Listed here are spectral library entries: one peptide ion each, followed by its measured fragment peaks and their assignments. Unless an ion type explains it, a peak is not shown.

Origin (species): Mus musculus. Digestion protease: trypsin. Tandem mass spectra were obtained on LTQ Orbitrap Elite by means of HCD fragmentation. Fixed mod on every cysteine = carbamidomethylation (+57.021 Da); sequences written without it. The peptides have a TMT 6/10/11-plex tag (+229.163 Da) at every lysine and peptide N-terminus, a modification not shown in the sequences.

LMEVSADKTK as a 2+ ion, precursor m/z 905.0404
230.171 999 whole tag
315.260 203 a1
343.255 243 b1
376.276 120 y1
446.300 32 a2
474.296 123 b2
477.324 88 y2
575.344 90 a3
603.339 268 b3
603.877 17 y7++
674.416 33 a4
702.409 91 b4
733.919 16 y9++
789.440 56 b5
832.482 14 a6
834.584 163 y3
860.484 22 b6
949.611 49 y4
975.504 90 b7
1020.649 42 y5
1107.682 103 y6
1206.750 50 y7
1332.760 17 b8
1433.801 13 b9
1466.833 79 y9
Posterior probability: 99%

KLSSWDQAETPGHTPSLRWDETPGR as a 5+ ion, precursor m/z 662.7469
101.071 134 immonium Q
102.055 171 immonium E
110.071 603 immonium H
112.087 42 immonium R-NH3
155.082 46 internal PG
159.092 160 immonium W
167.093 56 internal GH-CO
175.119 134 y1
185.093 46 internal PS
195.088 133 internal GH
201.087 42 internal AE
230.171 205 whole tag
239.115 87 internal HT
292.141 96 internal PGH
296.137 52 internal GHT
312.167 135 y3-NH3
329.194 104 y3
393.188 66 internal TPGH
394.277 68 b3++
430.242 122 y4
437.793 174 b4++
530.833 131 b5++
559.284 186 y5
569.283 46 y15+++
588.346 999 b6++
648.825 42 y11-NH3++
652.376 573 b7++
657.332 427 y11++
687.895 315 b8++
707.858 189 y12++
752.416 229 b9++
776.387 71 y13++
802.938 66 b10++
804.898 169 y14++
844.415 49 y15-H2O++
844.917 73 y15-NH3++
853.425 310 y15++
860.388 65 y7
1175.688 56 b6
1296.636 91 y11-NH3
Posterior probability: 99%

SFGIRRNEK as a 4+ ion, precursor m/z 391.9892
102.055 165 immonium E
112.087 80 immonium R-NH3
120.081 999 immonium F
230.171 944 whole tag
289.208 212 a1
316.198 55 b6+++
317.203 698 b1
376.277 431 y1
388.234 126 y4++
416.918 44 y8+++
417.252 63 y8+++ iso1
436.277 110 a2
457.774 284 y5-NH3++
464.271 302 b2
466.290 44 y5++
473.794 55 b6++
487.309 52 y2-H2O
493.301 54 a3
505.319 114 y2
514.315 146 y6-NH3++
521.293 414 b3
542.827 400 y7-NH3++
595.341 50 b8++
616.361 114 b4-H2O
619.360 95 y3
Posterior probability: 99%

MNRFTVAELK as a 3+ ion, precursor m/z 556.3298
102.055 94 immonium E
112.087 74 immonium R-NH3
120.081 558 immonium F
230.170 999 whole tag
316.181 145 b3++
333.214 76 a1
361.211 223 b1
376.276 539 y1
431.726 117 b5-NH3++
440.241 114 b5++
475.254 155 b2
489.360 560 y2
525.290 120 b7++
589.814 302 b8++
614.328 510 b3-NH3
618.404 369 y3
689.440 575 y4
761.396 312 b4-NH3
788.511 180 y5
862.445 285 b5-NH3
889.556 86 y6
1036.621 91 y7
1150.630 180 a8
1178.615 174 b8
Posterior probability: 99%